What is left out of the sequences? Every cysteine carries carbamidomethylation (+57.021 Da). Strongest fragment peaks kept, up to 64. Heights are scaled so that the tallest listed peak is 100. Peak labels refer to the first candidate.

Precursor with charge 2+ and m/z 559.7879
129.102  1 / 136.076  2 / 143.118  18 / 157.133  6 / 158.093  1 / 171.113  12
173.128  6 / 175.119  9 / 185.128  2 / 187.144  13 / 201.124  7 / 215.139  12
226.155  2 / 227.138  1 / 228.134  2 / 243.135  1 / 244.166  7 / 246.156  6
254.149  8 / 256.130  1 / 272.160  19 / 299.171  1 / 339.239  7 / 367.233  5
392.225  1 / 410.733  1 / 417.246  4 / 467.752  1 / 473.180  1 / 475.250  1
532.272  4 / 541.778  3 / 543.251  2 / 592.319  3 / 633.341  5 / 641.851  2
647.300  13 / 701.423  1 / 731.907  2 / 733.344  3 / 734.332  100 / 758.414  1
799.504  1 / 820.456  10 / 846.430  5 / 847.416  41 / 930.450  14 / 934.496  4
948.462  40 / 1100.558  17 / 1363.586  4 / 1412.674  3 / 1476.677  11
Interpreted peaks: 175.12 is y1 +R | 417.25 is y3 +LE | 532.27 is y4 +D | 647.30 is y5 +D | 734.33 is y6 +S | 847.42 is y7 +L | 948.46 is y8 +T | 171.11 is b2 +GL | 272.16 is b3 +T | 158.09 is y1-NH3 | 930.45 is y8-H2O | 254.15 is b3-H2O | 367.23 is b4-H2O | 143.12 is a2 | 244.17 is a3 | 173.13 is internal LS-CO | 187.14 is internal LT-CO | 201.12 is internal LS | 215.14 is internal LT | 243.14 is internal LE
Candidate peptides: {"GLTLSDDLER": "99%"}
Modified residues: none
Monoisotopic mass: 1117.5615 Da
Mass error: -0.2 ppm
Share of listed intensity explained: 74%
Bond coverage: 7 of 9
Species: Mus musculus

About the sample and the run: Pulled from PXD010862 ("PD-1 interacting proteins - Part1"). The sample under study is from Mus musculus. The protease here was trypsin. Measured on Orbitrap Fusion Lumos. Fragments with a clear isotope pattern were recalculated as singly charged ions.